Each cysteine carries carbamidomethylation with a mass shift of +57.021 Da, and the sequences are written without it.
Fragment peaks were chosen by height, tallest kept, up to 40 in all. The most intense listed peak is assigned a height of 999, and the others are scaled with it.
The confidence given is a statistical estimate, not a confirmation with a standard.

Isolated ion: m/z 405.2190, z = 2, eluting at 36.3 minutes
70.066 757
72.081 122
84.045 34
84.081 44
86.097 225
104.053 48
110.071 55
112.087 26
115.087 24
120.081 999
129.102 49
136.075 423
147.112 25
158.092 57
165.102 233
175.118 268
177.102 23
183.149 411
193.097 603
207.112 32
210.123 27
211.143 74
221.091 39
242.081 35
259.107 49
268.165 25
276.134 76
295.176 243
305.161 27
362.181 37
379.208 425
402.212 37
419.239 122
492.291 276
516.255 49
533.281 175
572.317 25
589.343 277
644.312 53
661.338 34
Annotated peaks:
  175.12 y1
  379.21 y3
  492.29 y4
  589.34 y5
  295.18 y5(2+)
  221.09 b2
  158.09 y1-NH3
  305.16 y2-NH3
  362.18 y3-NH3
  572.32 y5-NH3
  193.10 a2
  183.15 int(PI-CO)
  211.14 int(PI)
  268.17 int(PIG)
  70.07 imm. P
  86.10 imm. L/I
  112.09 imm. R-NH3
  120.08 imm. F
  136.08 imm. Y
Sequences that fit:
#1 GYPIGFR [90%]
Mods: none
Formula: C39H56N10O9
Explained intensity: 79%
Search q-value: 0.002
From protein: Transmembrane 9 superfamily member (RabX1, B7G0A0)
Location: 130-136
Organism: Phaeodactylum tricornutum
Measured neutral mass: 808.423 Da

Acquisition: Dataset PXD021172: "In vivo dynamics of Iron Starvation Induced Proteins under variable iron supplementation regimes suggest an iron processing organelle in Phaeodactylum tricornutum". The analysed material came from Phaeodactylum tricornutum. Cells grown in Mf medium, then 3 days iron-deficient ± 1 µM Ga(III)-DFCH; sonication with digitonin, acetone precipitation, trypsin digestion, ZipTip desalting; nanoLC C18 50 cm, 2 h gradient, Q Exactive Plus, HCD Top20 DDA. Protease: trypsin. Instrument | Q Exactive Plus.